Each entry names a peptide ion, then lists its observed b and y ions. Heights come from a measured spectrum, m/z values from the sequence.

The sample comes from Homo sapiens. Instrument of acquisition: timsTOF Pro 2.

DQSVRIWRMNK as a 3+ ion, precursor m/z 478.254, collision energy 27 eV
[244.093, 873] b2|[424.234, 999] y6(2+)|[502.285, 943] y7(2+)|[521.283, 768] b8(2+)|[548.297, 489] y4
[551.819, 496] y8(2+)|[595.335, 992] y9(2+)|[659.364, 803] y10(2+)|[734.377, 454] y5|[847.461, 734] y6

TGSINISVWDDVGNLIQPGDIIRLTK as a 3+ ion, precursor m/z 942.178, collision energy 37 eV
[359.193, 417] b4|[473.235, 288] b5|[506.811, 705] y9(2+)|[570.840, 438] y10(2+)|[586.320, 999] b6
[627.382, 505] y11(2+)|[630.430, 335] y5|[673.352, 479] b7|[743.514, 206] y6|[769.457, 484] y14(2+)
[772.420, 144] b8|[818.991, 500] y15(2+)|[934.018, 422] y17(2+)|[958.499, 201] b9|[1012.615, 247] y9
[1027.057, 530] y18(2+)|[1076.592, 458] y19(2+)|[1120.108, 572] y20(2+)|[1140.674, 190] y10|[1176.650, 288] y21(2+)
[1233.671, 618] y22(2+)|[1253.758, 376] y11|[1287.622, 433] b12

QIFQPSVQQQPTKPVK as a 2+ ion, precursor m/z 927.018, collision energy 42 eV
[343.234, 999] y3|[389.218, 844] b3|[471.329, 409] y4|[517.277, 772] b4|[669.429, 490] y6
[925.547, 654] y8|[928.489, 327] b8|[1053.605, 272] y9|[1056.547, 936] b9|[1184.606, 772] b10
[1336.758, 618] y12|[1611.885, 336] y14

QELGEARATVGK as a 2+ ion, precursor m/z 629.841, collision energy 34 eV
[204.134, 547] y2|[258.108, 433] b2|[303.203, 219] y3|[371.193, 433] b3|[404.250, 175] y4
[428.214, 278] b4|[475.287, 100] y5|[557.257, 433] b5|[631.389, 325] y6|[702.426, 269] y7
[784.395, 208] b7|[831.468, 205] y8|[888.490, 999] y9|[956.480, 197] b9|[1001.574, 488] y10
[1055.548, 139] b10|[1112.569, 142] b11|[1130.616, 302] y11

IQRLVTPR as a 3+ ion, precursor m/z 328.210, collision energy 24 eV
[371.240, 999] y6(2+)|[373.219, 897] y3|[398.251, 940] b3|[404.756, 575] b7(2+)|[435.269, 859] y7(2+)
[472.288, 333] y4|[511.335, 279] b4|[585.372, 559] y5|[610.404, 333] b5